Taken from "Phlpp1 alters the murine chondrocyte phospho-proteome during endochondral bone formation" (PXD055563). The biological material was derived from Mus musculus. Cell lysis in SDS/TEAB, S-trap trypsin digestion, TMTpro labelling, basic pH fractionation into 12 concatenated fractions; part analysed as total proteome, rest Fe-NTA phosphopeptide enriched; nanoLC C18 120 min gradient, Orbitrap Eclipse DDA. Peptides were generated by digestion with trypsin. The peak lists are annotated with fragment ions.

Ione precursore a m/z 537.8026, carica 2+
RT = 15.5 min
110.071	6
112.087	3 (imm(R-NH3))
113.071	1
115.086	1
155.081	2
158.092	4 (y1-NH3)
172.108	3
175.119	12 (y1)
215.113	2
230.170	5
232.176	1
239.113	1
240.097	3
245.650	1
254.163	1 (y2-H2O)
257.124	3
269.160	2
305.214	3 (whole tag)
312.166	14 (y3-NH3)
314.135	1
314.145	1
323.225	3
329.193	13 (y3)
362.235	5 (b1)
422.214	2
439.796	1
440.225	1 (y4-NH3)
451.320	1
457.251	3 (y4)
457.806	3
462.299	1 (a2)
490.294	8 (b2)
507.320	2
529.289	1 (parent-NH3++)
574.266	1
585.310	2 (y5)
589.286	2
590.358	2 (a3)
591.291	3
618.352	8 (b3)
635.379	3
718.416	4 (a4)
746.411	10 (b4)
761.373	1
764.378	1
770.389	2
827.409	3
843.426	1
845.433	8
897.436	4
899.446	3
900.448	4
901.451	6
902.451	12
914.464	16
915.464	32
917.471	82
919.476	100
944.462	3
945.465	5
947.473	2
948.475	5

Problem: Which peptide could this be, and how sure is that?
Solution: [TMTpro]-GQQQGPR (95%)

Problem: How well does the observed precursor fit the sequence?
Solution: Taking 537.8024 as the calculated m/z, the error equals +0.4 ppm.

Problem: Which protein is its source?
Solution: CBY1-interacting BAR domain-containing protein 2 (Cibar2, Q3V2J0), residues 285 to 291.